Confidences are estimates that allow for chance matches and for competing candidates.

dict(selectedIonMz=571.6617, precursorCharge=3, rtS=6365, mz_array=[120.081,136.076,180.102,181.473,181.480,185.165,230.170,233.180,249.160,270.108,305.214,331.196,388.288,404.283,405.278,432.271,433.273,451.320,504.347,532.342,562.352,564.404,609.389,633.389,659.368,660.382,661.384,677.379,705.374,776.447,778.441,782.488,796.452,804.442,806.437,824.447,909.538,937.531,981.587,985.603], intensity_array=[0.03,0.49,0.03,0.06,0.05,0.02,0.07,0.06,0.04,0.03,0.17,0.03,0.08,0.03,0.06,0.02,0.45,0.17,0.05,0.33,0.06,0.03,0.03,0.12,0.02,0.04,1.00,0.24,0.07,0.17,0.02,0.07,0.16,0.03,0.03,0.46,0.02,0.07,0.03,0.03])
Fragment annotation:
136.076,immonium Y
305.214,cleaved tag
405.278,a(1)
433.273,b(1)
451.320,y(1)
504.347,a(2)
532.342,b(2)
562.352,y(2)-H2O
633.389,a(3)
659.368,y(3)-H2O
661.384,b(3)
677.379,y(3)
776.447,y(4)
796.452,a(4)
806.437,b(4)-H2O
824.447,b(4)
909.538,a(5)
937.531,b(5)
Leading candidate: [TMTpro]-QVEYLVN[Ammonia-loss]EK[TMTpro] (confidence 75%)
Observed mass: 1711.963 Da

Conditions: Organisms in this study: Homo sapiens and Mus musculus. Conditions of this sample: run type: fraction series; material: hippocampus; tmt channels: wild type and Crbn knockout mice (4 each); fraction: 4. The protease here was trypsin. Tandem mass spectra were obtained on Orbitrap Eclipse by means of HCD fragmentation.